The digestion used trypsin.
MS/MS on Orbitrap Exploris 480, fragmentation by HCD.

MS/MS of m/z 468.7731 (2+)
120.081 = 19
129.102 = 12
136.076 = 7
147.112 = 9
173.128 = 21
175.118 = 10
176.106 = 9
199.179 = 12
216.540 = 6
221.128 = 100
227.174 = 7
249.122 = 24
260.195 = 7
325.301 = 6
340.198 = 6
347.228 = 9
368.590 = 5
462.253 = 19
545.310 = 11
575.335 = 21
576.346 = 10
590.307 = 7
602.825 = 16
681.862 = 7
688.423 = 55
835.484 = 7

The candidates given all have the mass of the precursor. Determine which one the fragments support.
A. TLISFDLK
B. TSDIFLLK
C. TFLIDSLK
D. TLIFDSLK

(C)

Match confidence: 99%
Peak labels: imm(F) at 120.081, y1-18 at 129.102, y1 at 147.112, internal LI-28 at 199.179, a2 at 221.128, internal LI at 227.174, b2 at 249.122, y2 at 260.195, y3 at 347.228, y4 at 462.253, y5 at 575.335, b5 at 590.307, y6 at 688.423, y7 at 835.484